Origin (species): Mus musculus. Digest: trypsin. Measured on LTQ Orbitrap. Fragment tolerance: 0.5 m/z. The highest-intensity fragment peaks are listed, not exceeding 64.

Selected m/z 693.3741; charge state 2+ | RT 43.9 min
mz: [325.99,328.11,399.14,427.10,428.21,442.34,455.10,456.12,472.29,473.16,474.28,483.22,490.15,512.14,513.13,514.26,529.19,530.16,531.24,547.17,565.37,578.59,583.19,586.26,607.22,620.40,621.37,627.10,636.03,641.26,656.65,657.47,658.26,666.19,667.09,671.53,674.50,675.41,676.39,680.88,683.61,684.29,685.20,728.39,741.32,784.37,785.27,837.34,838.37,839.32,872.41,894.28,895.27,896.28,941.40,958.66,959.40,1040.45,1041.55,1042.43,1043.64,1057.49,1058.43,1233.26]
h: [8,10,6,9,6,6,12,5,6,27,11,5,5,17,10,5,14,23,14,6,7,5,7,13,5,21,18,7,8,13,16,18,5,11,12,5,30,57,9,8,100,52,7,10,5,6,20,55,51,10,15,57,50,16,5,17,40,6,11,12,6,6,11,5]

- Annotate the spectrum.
  483.22 -> y5 | 641.26 -> y7 +GT | 728.39 -> y8 +S | 785.27 -> y9 +G | 872.41 -> y10 +S | 959.40 -> y11 +S | 1058.43 -> y12 +V | 586.26 -> y13++ +L | 328.11 -> b3 +ITL | 427.10 -> b4 +V | 941.40 -> y11-H2O | 1040.45 -> y12-H2O | 583.19 -> b6-H2O | 784.37 -> b9-H2O | 399.14 -> a4 | 684.29 -> precursor-H2O++

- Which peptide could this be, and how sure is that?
  ITLVSSGSGTMGAAK[+6.0201] (prob. 0.99)

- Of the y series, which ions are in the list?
  y5, y7, y8, y9, y10, y11, y12 and y13.

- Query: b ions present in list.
  b3 and b4.

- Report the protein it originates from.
  Flotillin-1 (Flot1, O08917), residues 378 to 392.

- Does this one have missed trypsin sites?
  No missed cleavages.